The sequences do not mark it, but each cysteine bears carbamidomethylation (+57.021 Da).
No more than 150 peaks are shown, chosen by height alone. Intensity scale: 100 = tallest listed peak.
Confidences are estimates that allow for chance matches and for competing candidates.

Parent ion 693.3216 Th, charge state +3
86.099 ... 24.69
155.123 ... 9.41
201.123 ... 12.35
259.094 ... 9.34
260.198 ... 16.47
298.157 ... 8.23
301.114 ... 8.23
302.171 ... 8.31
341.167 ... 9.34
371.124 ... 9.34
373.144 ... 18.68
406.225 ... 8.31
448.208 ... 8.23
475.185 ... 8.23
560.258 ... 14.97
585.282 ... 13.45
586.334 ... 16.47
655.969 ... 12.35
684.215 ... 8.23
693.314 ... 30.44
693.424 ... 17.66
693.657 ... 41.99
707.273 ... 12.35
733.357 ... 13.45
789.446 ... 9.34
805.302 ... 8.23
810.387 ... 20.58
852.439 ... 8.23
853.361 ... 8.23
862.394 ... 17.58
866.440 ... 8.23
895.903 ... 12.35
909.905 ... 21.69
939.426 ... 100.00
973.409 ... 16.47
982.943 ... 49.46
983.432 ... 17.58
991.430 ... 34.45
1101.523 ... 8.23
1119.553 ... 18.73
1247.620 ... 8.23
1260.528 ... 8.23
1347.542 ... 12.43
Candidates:
- LSSGNEENKKEEDNDEIK (prob. 99%)
Modified residues: none; Calculated mass: 2076.9447 Da; Precursor mass error: -0.8 ppm; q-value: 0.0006
Fragment matches: 939.426 y16^2 | 982.943 y17^2 | 991.430 y8 | 86.099 immonium L/I | 909.905 b16^2 | 810.387 y13^2 | 862.394 y7 | 260.198 y2 | 973.409 y8-H2O | 560.258 y9^2 | 201.123 b2 | 895.903 y15^2 | 259.094 internal EE | 301.114 internal GNE | 1101.523 y9-H2O | 1247.620 y10

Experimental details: Organism of origin: Homo sapiens. Sample conditions: strain: 201B7 induced pluripotent stem cell line (passage 32); material: cell lysate tryptic digest. The protease used was trypsin. For these measurements the instrument was TripleTOF 5600.